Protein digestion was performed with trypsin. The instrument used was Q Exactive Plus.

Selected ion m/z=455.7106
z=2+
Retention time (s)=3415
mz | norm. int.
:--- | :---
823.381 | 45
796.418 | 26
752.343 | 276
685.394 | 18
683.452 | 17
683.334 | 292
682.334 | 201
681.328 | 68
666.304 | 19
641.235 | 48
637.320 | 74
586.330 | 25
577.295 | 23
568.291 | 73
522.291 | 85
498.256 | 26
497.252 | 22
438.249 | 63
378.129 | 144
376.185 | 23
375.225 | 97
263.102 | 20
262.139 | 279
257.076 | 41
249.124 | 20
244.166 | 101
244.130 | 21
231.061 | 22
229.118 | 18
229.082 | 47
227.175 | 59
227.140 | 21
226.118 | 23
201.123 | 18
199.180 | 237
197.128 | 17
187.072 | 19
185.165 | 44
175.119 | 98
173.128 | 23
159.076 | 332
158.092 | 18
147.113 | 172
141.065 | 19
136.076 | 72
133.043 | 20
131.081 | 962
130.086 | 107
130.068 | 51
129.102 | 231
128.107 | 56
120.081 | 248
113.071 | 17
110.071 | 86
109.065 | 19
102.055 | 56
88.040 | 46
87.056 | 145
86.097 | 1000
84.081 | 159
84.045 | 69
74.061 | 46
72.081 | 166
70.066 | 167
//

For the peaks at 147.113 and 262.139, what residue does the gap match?
Gap of 115.026 observed, consistent with residue mass 115.027 for aspartate (D).

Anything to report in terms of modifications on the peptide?
None to report.

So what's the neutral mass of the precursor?
The calculation (m/z − 1.00728) × 2 returns 909.407 Da.

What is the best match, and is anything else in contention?
SADDFIDK
Confidence in the match: 99%

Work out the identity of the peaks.
y1 147.113
y2 262.139
y3 375.225
y4 522.291
y5 637.320
y6 752.343
y7 823.381
b2 159.076
y1-H2O 129.102
y1-NH3 130.086
y2-H2O 244.130
b2-H2O 141.065
a2 131.081
int AD 187.072
int ID-CO 201.123
int ID 229.118
int DD 231.061
int DF 263.102
int DFI 376.185
int DDF 378.129
imm(K-NH3) 84.081
imm(L/I) 86.097
imm(D) 88.040
imm(F) 120.081